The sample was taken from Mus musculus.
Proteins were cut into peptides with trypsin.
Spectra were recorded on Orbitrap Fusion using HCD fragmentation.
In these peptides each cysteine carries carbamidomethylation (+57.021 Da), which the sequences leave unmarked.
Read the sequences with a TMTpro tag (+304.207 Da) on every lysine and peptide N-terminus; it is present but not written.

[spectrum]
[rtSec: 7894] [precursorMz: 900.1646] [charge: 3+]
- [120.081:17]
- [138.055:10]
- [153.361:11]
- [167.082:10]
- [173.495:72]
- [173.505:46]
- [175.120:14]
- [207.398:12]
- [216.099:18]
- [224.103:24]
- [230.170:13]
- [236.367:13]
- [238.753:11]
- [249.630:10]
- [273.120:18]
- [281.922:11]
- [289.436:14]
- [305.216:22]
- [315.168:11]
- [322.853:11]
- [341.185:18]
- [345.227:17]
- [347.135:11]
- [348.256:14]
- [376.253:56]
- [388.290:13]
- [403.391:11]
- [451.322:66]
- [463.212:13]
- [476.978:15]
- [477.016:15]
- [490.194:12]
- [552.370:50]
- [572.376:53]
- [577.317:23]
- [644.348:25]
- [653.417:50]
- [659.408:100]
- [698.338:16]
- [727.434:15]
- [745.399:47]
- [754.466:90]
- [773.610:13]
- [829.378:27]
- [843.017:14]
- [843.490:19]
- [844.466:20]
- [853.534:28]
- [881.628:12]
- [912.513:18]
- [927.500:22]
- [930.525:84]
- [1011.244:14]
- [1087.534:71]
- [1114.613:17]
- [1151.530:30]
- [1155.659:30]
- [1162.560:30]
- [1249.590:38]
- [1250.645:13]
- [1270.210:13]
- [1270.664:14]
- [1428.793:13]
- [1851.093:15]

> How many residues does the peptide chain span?
22 residues in total.

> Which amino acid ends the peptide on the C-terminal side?
Lysine (K)

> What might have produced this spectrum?
APVSPSSPSGVSSVNTSVTTTK (prob. 0.99)

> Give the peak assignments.
216.099 = int NT, 305.216 = whole tag, 315.168 = int VNT, 341.185 = int PSGV, 348.256 = a1, 376.253 = b1, 451.322 = y1, 552.370 = y2, 572.376 = b3, 653.417 = y3, 659.408 = b4, 754.466 = y4, 843.490 = b6, 853.534 = y5, 912.513 = b7-H2O, 930.525 = b7, 1114.613 = b9, 1155.659 = y8, 1428.793 = y11

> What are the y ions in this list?
y1, y2, y3, y4, y5, y8 and y11.

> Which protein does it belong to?
Golgin subfamily A member 5 (Golga5, Q9QYE6), residues 147 to 168.

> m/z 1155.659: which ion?
m/z 1155.659 is assigned as y8, that is, the last 8 residues (NTSVTTTK), charge 1+.

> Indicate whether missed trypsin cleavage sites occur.
Zero.